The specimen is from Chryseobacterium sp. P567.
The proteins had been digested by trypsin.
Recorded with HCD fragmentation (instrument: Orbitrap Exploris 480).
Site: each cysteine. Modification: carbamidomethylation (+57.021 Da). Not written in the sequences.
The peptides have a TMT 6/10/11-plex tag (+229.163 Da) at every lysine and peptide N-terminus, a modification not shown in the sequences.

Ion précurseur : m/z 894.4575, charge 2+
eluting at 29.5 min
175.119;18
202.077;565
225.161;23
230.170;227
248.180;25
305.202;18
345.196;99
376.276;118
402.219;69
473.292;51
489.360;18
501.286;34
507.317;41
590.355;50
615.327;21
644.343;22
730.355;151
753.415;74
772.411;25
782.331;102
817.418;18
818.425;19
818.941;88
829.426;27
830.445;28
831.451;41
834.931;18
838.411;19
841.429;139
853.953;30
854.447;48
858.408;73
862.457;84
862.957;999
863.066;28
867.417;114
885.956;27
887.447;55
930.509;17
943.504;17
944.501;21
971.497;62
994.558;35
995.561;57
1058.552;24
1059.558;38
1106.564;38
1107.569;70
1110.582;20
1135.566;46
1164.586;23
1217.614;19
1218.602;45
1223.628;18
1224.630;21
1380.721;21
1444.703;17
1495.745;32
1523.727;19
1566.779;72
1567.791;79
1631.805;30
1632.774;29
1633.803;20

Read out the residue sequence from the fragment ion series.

Converting the precursor at m/z 894.4575 (2+) to neutral mass gives 1786.900 Da.

The y ladder begins at 19.018 (water plus a proton) and is read from the C-terminus:
y1 376.276: +357.258 = K(+229.16)
y2 507.317: +131.041 = M
y4 817.418: +310.101 = a gap that could be M(+15.99) + Y
y5 930.509: +113.091 = L/I
y6 1058.552: +128.043 = Q
Between the last y ion and the whole peptide (MH+): 729.36 = a stretch that the mass alone does not identify

Beginning at a proton (1.007), read the b ions from the N-terminus:
b1 345.196: +344.189 = D with the terminal +229.16
b2 402.219: +57.023 = G
b3 501.286: +99.067 = V
b4 615.327: +114.041 = N
b5 730.355: +115.028 = D
b6 858.408: +128.053 = Q
b7 971.497: +113.089 = L/I

So far the sequence reads DGVNDQL[310.101 Da]MK, with masses in place of the unread parts. Any L could be I.

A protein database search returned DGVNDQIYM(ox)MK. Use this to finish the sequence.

YM(ox) weighs 310.099, for the gap of 310.101.
Peptide mass: 1786.900 Da (calculated).

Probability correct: 98%
Assignments:
- 230.170: cleaved tag
- 345.196: b1
- 376.276: y1
- 402.219: b2
- 473.292: a3
- 501.286: b3
- 507.317: y2
- 590.355: y3-CH4SO
- 615.327: b4
- 730.355: b5
- 753.415: y4-CH4SO
- 817.418: y4
- 858.408: b6
- 862.457: p-CH4SO 2+
- 885.956: p-NH3 2+
- 930.509: y5
- 943.504: a7
- 971.497: b7
- 994.558: y6-CH4SO
- 1058.552: y6
- 1223.628: y8-CH4SO
- 1224.630: y8-CH4SO M+1